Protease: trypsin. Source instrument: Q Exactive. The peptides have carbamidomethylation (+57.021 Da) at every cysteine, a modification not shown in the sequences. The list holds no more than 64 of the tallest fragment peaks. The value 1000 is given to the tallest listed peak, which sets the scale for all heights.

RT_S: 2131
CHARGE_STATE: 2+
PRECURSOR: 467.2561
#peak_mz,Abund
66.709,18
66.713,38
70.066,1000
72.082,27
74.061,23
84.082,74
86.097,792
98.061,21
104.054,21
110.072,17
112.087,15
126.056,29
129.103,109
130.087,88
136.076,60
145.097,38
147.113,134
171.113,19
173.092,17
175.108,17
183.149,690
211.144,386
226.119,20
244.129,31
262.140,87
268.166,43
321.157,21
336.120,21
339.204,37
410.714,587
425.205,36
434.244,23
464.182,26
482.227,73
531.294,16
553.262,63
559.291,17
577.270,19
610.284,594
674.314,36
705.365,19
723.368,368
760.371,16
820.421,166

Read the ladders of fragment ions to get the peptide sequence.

The precursor ion at m/z 467.2561 carries charge 2+, so its neutral mass is 932.498 Da.

y series from the C-terminal end, starting value H2O + H+ (19.018):
y1 147.113: +128.095 = K
y2 262.140: +115.027 = D
y3 425.205: +163.065 = Y
y4 482.227: +57.022 = G
y5 553.262: +71.035 = A
y6 610.284: +57.022 = G
y7 723.368: +113.084 = L/I
y8 820.421: +97.053 = P
Gap between the last y ion and the whole peptide (MH+): 113.08 = L/I

Matched peptide: LPLGAGYDK. Calculated mass: 932.497 Da. Telling L from I takes more than these masses.

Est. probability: 99%
Fragment assignments: 70.066: imm(P), 84.082: imm(K-NH3), 86.097: imm(L/I), 129.103: y1-H2O, 130.087: y1-NH3, 136.076: imm(Y), 147.113: y1, 171.113: int LG, 183.149: a2, 211.144: b2, 244.129: y2-H2O, 262.140: y2, 268.166: int PLG, 336.120: int GYD, 339.204: int PLGA, 410.714: y8^2+, 425.205: y3, 482.227: y4, 553.262: y5, 559.291: int PLGAGY, 610.284: y6, 723.368: y7, 820.421: y8